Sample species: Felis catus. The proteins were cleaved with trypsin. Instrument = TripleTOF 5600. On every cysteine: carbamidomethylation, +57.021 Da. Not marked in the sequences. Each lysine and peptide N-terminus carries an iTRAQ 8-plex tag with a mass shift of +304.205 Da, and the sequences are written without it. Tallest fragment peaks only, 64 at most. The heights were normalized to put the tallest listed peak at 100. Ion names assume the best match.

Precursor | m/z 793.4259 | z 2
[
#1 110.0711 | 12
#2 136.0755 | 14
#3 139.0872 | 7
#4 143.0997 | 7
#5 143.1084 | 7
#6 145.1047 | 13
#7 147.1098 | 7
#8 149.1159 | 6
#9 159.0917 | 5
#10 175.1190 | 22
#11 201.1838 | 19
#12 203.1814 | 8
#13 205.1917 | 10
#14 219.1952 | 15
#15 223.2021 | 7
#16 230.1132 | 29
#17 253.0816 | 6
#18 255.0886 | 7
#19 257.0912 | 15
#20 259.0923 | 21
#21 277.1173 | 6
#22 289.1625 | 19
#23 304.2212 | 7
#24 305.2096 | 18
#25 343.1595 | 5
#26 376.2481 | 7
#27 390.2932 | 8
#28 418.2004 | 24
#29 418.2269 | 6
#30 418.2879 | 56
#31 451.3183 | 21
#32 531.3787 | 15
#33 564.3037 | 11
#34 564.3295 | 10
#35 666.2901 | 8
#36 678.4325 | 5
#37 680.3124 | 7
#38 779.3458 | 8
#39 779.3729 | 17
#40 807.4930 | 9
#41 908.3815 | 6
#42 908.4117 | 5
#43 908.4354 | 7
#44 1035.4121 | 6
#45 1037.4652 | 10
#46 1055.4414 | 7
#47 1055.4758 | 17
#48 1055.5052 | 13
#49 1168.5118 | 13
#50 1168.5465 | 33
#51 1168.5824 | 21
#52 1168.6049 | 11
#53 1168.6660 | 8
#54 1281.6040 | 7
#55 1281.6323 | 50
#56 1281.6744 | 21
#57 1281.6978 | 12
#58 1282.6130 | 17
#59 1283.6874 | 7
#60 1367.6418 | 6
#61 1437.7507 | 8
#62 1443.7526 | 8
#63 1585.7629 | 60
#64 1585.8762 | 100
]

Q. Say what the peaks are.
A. y1 +R (175.1190) | y2 +N (289.1625) | y3 +E (418.2004) | y5 +FD (680.3124) | y6 +V (779.3729) | y7 +E (908.4117) | y8 +F (1055.4758) | y9 +L (1168.5465) | b2 +LL (531.3787) | b4 +FE (807.4930) | b7 +VFD (1168.6660) | y8-H2O (1037.4652)

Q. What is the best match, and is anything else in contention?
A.
- LLFEVFDENR, probability 0.99

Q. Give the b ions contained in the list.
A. b2, b4 and b7.

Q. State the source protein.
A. HECT-type E3 ubiquitin transferase (NEDD4L, A0ABI7Y7N2), residues 89 to 98; the same sequence is also encoded elsewhere (other genes: 1).

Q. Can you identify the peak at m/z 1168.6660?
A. The ion b7 accounts for m/z 1168.6660: the first 7 residues (LLFEVFD), charge 1+.

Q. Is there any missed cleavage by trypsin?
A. Zero.